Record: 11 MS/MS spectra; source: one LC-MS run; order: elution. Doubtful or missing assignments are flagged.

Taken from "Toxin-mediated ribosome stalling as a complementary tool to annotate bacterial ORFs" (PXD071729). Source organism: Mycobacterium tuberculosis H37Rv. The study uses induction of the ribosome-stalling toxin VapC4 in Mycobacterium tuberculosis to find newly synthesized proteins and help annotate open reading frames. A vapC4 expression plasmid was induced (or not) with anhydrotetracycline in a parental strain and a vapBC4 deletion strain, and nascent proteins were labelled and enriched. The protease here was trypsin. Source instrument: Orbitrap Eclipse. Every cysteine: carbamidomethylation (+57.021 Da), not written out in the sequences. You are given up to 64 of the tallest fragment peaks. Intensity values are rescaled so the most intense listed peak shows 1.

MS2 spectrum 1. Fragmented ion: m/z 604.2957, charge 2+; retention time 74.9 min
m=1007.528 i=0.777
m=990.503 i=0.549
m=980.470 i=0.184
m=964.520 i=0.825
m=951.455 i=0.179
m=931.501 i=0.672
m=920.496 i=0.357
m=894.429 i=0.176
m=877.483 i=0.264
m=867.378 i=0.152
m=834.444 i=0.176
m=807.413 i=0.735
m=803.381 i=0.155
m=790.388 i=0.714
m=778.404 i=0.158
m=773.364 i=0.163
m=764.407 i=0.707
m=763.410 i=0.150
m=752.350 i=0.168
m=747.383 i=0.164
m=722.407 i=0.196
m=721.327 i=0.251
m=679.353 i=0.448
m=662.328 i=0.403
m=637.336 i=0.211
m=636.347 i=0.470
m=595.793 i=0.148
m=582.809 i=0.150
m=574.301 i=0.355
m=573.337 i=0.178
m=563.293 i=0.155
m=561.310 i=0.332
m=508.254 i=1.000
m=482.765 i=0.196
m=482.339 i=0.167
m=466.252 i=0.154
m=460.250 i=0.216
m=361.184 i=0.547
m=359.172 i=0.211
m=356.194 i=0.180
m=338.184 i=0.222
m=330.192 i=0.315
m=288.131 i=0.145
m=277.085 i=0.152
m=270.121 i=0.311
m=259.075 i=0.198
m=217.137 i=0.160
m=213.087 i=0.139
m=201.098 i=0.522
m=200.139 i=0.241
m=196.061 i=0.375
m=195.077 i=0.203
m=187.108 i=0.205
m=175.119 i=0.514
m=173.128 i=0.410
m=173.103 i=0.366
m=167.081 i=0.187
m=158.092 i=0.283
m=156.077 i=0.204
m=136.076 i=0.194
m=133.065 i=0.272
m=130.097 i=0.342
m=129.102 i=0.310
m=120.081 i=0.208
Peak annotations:
y(1)-H2O	129.10
b(2)-CH4SO	213.09
b(2)-H2O	259.08
b(2)	277.09
y(4)	460.25
y(8)^2	466.25
y(5)	573.34
y(6)	763.41
y(7)	834.44
y(8)	931.50
ID: EM[Oxidation]PAW[Trp->Kynurenin]LQANK (prob. 40%)

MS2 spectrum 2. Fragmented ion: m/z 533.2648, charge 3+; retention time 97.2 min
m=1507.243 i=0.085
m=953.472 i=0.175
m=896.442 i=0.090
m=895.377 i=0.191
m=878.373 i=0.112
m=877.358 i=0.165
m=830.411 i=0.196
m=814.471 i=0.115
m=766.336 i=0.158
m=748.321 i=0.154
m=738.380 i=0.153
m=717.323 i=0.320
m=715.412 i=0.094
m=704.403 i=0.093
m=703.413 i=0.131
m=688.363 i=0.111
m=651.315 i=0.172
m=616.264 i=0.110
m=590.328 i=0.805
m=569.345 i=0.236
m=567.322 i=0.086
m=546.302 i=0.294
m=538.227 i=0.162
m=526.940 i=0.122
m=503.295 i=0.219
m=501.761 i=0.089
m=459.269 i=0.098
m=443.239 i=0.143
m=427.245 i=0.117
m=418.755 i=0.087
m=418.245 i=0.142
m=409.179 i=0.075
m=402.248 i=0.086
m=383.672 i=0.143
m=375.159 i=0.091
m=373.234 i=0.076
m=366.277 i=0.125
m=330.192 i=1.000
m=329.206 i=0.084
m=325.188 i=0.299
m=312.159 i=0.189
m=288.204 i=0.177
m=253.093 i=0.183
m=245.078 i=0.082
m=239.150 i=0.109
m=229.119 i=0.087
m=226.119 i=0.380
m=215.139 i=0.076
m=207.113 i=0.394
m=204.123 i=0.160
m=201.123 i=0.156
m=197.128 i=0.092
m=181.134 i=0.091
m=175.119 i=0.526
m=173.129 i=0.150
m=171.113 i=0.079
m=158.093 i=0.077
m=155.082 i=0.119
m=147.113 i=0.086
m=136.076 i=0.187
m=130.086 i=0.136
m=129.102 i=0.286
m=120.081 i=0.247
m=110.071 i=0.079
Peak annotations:
b(2)-H2O^2	120.08
y(1)-NH3	158.09
y(1)	175.12
b(2)-H2O	239.15
y(2)	288.20
b(6)-NH3^2	375.16
b(6)^2	383.67
y(3)	402.25
y(4)	503.30
b(4)	538.23
y(5)	590.33
b(5)	651.32
y(6)	703.41
b(6)-H2O	748.32
b(6)	766.34
b(7)-H2O	877.36
b(7)	895.38
ID: QKQELDEISTNIR and an aluminium ion in place of three protons (+23.958 Da), position not fixed by the fragments (prob. 90%)

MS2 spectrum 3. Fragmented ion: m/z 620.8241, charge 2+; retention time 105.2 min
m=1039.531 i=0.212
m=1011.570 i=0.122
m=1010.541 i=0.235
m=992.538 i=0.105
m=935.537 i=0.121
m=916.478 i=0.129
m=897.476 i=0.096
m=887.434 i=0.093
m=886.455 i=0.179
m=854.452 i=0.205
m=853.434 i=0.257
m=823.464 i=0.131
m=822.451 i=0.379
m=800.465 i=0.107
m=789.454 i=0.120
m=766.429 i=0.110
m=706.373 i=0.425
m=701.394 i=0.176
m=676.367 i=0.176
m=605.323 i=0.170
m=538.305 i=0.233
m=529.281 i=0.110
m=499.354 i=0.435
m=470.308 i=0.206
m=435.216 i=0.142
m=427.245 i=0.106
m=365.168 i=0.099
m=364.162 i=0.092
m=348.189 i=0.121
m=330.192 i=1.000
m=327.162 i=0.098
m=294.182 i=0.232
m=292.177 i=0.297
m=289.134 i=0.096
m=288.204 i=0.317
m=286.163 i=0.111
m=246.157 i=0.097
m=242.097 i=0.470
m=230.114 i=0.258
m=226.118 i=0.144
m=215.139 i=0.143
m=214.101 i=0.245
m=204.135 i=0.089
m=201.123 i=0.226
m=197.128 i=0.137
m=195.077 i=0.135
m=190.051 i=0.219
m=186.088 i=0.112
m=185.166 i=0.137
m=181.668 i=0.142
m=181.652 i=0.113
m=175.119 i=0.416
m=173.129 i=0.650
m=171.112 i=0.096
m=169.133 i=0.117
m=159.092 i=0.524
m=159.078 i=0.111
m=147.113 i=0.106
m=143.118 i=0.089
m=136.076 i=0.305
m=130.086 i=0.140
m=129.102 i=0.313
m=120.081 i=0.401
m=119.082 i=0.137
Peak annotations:
imm F	120.08
y(1)-H2O	129.10
y(1)-NH3	130.09
y(1)	147.11
imm W	159.09
a(2)	173.13
b(2)	201.12
y(2)	204.14
y(4)	348.19
y(5)	435.22
y(7)	605.32
y(8)	706.37
y(9)	853.43
y(10)	1039.53
ID: TVWFTGLSGSGK picked at isotope +1 (prob. 99%)

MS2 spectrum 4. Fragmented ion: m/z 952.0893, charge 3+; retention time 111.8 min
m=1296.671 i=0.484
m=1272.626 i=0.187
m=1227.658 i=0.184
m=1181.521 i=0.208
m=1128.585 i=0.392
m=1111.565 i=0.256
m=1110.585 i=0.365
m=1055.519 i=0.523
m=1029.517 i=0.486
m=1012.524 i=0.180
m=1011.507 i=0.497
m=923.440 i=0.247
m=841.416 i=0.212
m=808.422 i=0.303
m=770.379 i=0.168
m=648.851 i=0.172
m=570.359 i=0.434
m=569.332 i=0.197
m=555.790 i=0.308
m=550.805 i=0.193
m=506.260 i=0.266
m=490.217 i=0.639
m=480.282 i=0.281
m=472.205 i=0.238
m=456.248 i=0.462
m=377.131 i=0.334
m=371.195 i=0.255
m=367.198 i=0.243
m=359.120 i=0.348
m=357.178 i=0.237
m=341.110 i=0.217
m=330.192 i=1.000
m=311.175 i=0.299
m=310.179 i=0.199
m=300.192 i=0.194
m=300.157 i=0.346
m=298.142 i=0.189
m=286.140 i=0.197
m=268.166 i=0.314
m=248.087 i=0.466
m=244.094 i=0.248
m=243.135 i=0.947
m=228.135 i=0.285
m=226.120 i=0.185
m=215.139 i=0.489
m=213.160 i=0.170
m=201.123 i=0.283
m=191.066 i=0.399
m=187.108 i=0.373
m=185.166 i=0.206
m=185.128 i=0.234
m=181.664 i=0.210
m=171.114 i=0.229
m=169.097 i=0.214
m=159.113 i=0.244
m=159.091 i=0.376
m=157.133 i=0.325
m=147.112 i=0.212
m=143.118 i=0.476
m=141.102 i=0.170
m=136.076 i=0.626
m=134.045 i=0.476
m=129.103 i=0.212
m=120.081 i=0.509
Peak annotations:
imm F	120.08
y(1)-H2O	129.10
imm Y	136.08
y(1)	147.11
imm W	159.09
y(2)	310.18
y(3)	367.20
y(4)	480.28
y(8)	808.42
y(9)	923.44
y(11)	1181.52
ID: EYAVAVQNDDAWYFEEDGAAELGYK picked at isotope +1 (prob. 65%)

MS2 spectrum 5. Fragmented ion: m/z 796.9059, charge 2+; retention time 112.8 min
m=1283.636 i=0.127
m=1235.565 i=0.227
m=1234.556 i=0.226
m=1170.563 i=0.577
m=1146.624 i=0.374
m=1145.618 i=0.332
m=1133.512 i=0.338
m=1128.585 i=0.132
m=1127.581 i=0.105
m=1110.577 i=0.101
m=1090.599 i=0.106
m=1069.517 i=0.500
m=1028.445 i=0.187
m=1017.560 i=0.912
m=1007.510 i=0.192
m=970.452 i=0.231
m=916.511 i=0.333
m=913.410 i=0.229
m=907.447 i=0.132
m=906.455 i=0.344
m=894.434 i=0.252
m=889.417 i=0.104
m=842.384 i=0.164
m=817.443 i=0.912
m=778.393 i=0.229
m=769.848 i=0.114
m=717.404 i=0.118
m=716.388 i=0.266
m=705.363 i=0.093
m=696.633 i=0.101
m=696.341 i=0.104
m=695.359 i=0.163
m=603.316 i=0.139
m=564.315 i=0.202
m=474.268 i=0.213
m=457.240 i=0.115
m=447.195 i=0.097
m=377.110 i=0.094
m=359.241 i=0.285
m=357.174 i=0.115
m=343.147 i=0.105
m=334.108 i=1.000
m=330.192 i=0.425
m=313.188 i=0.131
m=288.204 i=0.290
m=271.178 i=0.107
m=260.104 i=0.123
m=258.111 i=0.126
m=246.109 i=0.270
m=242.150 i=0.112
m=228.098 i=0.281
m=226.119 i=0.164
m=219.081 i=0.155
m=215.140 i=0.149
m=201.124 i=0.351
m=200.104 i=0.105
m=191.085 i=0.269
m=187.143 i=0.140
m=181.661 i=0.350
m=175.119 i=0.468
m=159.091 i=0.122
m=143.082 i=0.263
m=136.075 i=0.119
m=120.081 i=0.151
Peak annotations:
y(1)	175.12
TL-CO internal	187.14
a(2)	191.09
TV internal	201.12
TL internal	215.14
b(2)	219.08
LQ internal	242.15
y(2)-NH3	271.18
y(2)	288.20
b(3)	334.11
y(3)	359.24
b(4)	447.20
y(4)-NH3	457.24
y(4)	474.27
y(10)-H2O^2	564.32
y(5)	603.32
y(7)	817.44
y(8)	916.51
y(9)	1017.56
y(10)-NH3	1128.59
y(10)	1145.62
y(10) isotope	1146.62
ID: SMDLQTVTLEDALR picked at isotope +1 (prob. 99%)

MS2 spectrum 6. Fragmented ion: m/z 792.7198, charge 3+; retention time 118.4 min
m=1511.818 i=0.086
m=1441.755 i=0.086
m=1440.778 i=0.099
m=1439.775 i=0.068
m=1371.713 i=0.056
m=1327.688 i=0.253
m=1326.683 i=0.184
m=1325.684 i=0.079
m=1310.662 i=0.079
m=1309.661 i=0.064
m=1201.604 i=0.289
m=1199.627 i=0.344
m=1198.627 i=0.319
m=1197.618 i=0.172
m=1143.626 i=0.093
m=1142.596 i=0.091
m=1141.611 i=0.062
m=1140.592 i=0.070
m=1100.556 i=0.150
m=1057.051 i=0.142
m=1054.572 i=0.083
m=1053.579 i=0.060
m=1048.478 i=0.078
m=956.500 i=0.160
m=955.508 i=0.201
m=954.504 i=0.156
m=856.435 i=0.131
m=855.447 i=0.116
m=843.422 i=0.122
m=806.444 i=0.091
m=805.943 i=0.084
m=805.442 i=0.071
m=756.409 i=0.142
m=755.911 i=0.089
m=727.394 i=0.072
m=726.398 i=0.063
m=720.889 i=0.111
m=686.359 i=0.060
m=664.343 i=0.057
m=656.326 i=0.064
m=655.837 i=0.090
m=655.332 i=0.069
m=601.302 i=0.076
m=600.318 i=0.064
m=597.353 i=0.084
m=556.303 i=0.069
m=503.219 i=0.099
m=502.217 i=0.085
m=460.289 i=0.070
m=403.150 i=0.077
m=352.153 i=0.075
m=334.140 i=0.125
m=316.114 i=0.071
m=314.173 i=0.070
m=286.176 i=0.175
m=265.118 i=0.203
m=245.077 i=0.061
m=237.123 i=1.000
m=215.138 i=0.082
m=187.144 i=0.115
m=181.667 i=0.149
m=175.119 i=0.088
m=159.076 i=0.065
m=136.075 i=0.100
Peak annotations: -
ID: not identified

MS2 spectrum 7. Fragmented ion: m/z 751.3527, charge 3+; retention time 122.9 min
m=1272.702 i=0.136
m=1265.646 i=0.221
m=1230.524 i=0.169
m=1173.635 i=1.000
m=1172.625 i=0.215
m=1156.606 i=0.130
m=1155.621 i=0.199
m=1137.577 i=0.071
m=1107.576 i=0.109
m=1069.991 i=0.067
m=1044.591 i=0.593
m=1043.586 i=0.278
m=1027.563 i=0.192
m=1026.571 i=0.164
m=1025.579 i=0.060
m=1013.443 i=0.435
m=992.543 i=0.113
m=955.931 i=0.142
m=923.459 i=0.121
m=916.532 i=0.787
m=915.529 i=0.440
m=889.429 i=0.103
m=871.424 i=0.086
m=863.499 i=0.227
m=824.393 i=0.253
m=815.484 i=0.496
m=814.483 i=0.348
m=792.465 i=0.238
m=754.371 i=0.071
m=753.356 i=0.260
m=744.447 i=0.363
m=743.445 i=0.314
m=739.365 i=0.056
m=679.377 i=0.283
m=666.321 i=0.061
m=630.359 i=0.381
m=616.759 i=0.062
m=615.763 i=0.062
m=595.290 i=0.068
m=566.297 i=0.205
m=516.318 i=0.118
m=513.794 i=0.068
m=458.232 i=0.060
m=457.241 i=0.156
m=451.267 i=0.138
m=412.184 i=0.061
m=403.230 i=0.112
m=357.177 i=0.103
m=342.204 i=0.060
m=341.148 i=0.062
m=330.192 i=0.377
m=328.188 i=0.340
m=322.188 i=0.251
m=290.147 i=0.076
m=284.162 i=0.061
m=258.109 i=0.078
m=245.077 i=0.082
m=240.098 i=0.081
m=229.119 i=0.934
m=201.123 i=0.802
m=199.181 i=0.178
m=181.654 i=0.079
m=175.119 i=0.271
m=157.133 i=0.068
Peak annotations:
y(1)	175.12
a(2)	199.18
y(2)	322.19
b(3)	342.20
y(5)	595.29
y(6)	666.32
y(7)	753.36
y(8)	824.39
y(9)	923.46
y(18)^2	955.93
y(19)^2	1013.44
y(20)^2	1069.99
b(11)	1230.52
ID: LLDSSDEFTAEVVASATGDFR with a sodium ion in place of a proton (+21.982 Da); the site is not settled (prob. 90%)

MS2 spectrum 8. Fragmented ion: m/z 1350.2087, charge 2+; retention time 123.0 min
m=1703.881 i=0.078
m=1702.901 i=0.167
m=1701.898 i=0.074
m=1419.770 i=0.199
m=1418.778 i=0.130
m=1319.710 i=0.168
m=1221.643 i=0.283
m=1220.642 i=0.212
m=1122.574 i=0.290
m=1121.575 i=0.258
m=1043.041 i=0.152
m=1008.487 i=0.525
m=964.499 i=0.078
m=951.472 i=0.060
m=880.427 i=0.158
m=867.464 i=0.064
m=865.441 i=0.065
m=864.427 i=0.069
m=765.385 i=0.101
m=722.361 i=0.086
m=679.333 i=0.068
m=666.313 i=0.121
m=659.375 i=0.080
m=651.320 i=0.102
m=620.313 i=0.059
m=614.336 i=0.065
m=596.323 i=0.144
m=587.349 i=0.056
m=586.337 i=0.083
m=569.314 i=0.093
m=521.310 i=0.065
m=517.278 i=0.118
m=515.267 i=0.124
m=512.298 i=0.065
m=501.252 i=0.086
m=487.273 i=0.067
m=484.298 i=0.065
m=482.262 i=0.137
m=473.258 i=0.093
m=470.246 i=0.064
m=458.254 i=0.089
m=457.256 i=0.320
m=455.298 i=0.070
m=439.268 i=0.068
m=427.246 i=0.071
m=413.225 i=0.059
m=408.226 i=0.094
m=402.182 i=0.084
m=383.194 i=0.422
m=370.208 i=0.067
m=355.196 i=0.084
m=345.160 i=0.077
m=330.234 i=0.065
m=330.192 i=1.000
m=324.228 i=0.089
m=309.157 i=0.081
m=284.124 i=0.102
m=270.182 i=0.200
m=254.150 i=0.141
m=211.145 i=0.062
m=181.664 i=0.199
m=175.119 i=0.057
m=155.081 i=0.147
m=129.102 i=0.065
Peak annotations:
a(2)	129.10
y(1)	175.12
GVP internal	254.15
b(3)	270.18
PAD internal	284.12
MGGV internal	345.16
PGVE internal	383.19
y(4)-H2O	413.23
PADVV internal	482.26
a(6)	487.27
b(6)	515.27
a(7)	586.34
b(7)-H2O	596.32
b(7)	614.34
y(6)	651.32
y(7)	722.36
y(9)	880.43
y(10)	951.47
y(11)	1008.49
y(12)	1121.58
y(12) isotope	1122.57
y(13)	1220.64
y(13) isotope	1221.64
y(14)	1319.71
y(15)	1418.78
y(15) isotope	1419.77
y(18)	1701.90
y(18) isotope	1702.90
ID: GVLMGGVPGVEPADVVVIGAGTAGYNAAR picked at isotope +2 (prob. 99%)

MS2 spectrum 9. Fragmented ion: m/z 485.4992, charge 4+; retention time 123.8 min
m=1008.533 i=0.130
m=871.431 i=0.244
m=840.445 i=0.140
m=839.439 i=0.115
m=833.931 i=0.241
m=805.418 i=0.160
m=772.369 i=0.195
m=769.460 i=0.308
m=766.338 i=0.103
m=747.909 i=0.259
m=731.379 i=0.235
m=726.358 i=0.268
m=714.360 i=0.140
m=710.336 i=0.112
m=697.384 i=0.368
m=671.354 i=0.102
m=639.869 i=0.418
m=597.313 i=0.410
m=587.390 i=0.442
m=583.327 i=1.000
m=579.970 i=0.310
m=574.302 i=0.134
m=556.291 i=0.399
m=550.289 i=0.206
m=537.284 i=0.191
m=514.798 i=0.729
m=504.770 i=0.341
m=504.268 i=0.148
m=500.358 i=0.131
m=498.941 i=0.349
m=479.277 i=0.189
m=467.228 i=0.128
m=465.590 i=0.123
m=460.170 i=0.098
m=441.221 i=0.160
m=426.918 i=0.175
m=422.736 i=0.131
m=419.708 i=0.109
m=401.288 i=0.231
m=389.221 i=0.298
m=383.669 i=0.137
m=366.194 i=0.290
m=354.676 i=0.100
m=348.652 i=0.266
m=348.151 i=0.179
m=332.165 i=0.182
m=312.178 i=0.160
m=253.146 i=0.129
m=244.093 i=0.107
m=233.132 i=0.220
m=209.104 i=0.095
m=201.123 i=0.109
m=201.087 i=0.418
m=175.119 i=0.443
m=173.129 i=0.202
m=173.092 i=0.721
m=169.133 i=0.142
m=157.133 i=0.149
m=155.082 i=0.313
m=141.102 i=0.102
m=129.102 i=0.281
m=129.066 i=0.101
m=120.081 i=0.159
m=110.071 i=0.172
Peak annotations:
imm H	110.07
AG internal	129.07
a(2)	173.09
y(1)	175.12
b(2)	201.09
HA internal	209.10
AGD internal	244.09
y(4)^2	253.15
y(6)^2	366.19
y(10)^3	389.22
y(7)^2	422.74
y(11)^3	426.92
TDIH internal	467.23
y(8)^2	479.28
y(13)^3	498.94
y(9)^2	514.80
y(14)^3	537.28
y(15)^3	556.29
y(16)^3	579.97
y(10)^2	583.33
y(11)^2	639.87
y(12)^2	697.38
y(6)-NH3	714.36
y(6)	731.38
y(13)^2	747.91
y(14)^2	805.42
y(15)^2	833.93
ID: AEAGDTDIHALLPESSRR picked at isotope +1 (prob. 99%)

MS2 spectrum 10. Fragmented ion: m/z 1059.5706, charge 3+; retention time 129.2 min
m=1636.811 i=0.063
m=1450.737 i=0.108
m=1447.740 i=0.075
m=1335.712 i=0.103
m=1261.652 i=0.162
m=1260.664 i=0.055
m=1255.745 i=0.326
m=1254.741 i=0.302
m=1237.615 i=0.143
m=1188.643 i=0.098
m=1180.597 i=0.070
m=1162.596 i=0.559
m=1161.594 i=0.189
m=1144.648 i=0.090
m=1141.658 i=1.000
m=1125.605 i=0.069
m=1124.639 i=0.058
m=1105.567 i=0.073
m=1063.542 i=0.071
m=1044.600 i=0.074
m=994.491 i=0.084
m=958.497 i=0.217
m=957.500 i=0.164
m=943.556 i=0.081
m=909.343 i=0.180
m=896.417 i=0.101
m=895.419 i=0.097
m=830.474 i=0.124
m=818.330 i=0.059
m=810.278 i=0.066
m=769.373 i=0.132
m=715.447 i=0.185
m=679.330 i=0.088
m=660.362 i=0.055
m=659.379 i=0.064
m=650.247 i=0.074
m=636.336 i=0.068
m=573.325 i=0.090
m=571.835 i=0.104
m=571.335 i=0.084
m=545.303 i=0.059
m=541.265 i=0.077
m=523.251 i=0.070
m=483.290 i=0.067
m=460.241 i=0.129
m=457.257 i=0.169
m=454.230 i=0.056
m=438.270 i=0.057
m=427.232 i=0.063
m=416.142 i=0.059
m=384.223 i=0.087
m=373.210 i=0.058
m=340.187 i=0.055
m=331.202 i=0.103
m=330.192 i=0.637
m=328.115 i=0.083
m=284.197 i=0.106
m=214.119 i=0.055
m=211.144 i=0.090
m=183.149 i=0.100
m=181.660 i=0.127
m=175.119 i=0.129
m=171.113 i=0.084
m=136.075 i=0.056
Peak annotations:
imm Y	136.08
y(1)	175.12
b(6)	636.34
b(11)	1063.54
y(9)-H2O	1105.57
y(10)	1180.60
y(11)	1237.62
ID: KGYVSTAVEAGVPIVPAVSIGGQESQLYLSR picked at isotope +1 (prob. 60%)

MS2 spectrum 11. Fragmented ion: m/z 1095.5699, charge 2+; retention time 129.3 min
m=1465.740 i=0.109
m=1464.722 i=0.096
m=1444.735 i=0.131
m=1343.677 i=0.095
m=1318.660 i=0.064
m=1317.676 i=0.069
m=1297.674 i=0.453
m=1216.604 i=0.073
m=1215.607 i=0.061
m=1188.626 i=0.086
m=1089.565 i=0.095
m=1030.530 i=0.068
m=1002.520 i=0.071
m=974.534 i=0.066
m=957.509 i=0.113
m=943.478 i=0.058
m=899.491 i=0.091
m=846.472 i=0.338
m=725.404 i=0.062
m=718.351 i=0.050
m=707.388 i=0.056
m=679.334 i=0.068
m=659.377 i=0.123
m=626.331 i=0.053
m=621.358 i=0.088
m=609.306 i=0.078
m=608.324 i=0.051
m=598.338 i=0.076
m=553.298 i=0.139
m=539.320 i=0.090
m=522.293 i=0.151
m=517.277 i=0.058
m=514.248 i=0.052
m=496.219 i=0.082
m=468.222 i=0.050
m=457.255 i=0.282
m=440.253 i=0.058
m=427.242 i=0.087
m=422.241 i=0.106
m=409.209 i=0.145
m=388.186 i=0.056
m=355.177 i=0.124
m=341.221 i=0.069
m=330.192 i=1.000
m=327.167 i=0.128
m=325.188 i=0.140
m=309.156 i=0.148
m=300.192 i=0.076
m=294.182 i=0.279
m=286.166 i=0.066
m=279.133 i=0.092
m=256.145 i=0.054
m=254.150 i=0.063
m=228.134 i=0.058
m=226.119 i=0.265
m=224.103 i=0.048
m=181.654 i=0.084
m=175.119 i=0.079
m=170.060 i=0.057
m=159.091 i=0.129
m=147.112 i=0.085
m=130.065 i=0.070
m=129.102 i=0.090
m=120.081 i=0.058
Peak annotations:
imm F	120.08
y(1)-H2O	129.10
y(1)	147.11
imm W	159.09
PAG internal	226.12
a(2)	256.15
y(2)	294.18
PQV internal	325.19
PAGT internal	327.17
QVI internal	341.22
b(3)	355.18
y(3)	409.21
PAGTI internal	440.25
y(4)	522.29
PAGTIV internal	539.32
PQVID internal	553.30
a(6)	598.34
b(6)-H2O	608.32
y(5)	621.36
b(6)	626.33
b(7)-H2O	707.39
b(7)	725.40
y(7)	846.47
y(8)-NH3	957.51
y(8)	974.53
y(9)	1089.57
y(10)	1188.63
b(11)	1215.61
b(11) isotope	1216.60
y(11)	1317.68
b(12)	1343.68
ID: WPAGTIVFEVDQPQVIDFK picked at isotope +1 (prob. 99%)